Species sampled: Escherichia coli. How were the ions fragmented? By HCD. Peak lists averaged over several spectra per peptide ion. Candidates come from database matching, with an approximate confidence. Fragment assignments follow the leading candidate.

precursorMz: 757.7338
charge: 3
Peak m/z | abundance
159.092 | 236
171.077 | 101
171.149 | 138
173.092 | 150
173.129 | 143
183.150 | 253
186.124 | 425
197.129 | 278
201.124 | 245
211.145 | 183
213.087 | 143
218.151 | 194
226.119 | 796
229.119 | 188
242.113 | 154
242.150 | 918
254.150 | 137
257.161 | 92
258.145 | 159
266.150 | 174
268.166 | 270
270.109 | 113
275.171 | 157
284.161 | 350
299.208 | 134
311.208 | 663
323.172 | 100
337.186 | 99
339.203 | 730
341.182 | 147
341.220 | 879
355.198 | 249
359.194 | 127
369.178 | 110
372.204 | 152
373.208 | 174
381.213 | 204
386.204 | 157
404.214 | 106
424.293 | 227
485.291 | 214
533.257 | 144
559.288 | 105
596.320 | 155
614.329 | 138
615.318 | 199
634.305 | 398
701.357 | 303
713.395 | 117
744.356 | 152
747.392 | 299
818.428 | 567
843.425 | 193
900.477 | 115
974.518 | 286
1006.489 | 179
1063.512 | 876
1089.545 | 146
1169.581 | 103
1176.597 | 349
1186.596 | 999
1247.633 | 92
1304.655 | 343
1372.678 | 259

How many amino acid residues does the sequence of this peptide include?
21 residues in total.

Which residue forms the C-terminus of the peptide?
Lysine, K.

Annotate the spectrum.
mz,ion
275.171,y2
404.214,y3
533.257,y4
634.305,y5
747.392,y6
818.428,y7
974.518,y9
1089.545,y10
1186.596,y11
1372.678,y12
201.124,b2
373.208,b4
257.161,y2-H2O
258.145,y2-NH3
386.204,y3-H2O
1169.581,y11-NH3
284.161,b3-H2O
355.198,b4-H2O
173.129,a2
270.109,internal PDG
299.208,internal LGK
341.220,internal GVAL
359.194,internal STAV
369.178,internal PDGV
372.204,internal GKW
485.291,internal LGKW
159.092,W immonium

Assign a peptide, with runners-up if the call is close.
LSTAVELGKWPDGVALTEEQK (confidence 0.99)

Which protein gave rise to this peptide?
Uncharacterized protein YeaC (yeaC, P76231), residues 18 to 38.

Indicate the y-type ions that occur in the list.
y2, y3, y4, y5, y6, y7, y9, y10, y11 and y12.

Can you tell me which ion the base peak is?
The peak at m/z 1186.596 is assigned to y11, which represents the last 11 residues (PDGVALTEEQK), charge 1+.